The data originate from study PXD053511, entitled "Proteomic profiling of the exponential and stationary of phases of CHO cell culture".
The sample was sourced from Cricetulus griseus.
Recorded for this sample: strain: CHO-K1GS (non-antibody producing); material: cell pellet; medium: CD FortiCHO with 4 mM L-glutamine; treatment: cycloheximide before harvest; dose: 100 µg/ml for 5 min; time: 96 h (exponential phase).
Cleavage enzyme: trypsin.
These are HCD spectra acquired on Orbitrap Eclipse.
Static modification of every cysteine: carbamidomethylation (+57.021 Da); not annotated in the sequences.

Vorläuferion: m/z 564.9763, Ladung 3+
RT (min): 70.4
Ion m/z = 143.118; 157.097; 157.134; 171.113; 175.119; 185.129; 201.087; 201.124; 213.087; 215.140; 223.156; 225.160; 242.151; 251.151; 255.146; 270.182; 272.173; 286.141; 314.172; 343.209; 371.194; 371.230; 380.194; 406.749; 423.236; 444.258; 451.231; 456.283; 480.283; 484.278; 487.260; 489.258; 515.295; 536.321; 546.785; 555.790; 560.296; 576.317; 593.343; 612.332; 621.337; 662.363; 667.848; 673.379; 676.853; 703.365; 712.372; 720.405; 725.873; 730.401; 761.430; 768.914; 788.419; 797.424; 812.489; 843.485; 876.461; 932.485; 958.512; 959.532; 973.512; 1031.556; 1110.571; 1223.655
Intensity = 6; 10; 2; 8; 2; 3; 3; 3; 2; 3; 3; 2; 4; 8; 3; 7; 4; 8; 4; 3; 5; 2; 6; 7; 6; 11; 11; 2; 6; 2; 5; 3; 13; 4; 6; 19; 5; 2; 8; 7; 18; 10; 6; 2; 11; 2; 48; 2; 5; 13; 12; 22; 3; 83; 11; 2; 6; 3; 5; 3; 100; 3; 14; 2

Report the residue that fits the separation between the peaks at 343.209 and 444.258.
The gap amounts to 101.049; the matching residue is threonine (T) at residue mass 101.048.

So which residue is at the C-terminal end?
Arginine, symbol R.

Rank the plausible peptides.
VGLAELHPDVFATAPR
Posterior probability: 99%

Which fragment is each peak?
b2: 157.097
int(LA-CO): 157.134
y1: 175.119
int(LA): 185.129
int(AE): 201.087
int(PD): 213.087
int(LH-CO): 223.156
int(GLA): 242.151
int(LH): 251.151
y2-NH3: 255.146
b3: 270.182
y2: 272.173
int(LAE): 314.172
y3: 343.209
int(GLAE): 371.194
int(ELH): 380.194
y4: 444.258
int(AELH): 451.231
y9++: 487.260
y5: 515.295
y10-H2O++: 546.785
y10++: 555.790
y11++: 612.332
y6: 662.363
y12-H2O++: 667.848
y12++: 676.853
y13-H2O++: 703.365
y13++: 712.372
b7: 720.405
y7: 761.430
y14++: 768.914
y15-H2O++: 788.419
y15++: 797.424
y8: 876.461
b9: 932.485
y9: 973.512
b10: 1031.556
y10: 1110.571
y11: 1223.655
Another precursor seems to contribute: VADIGLAAWGR (2+, m/z 564.81): b2 171.113, b3 286.141, y4 489.258, y5 560.296, y6 673.379, y7 730.401, y8 843.485, y9 958.512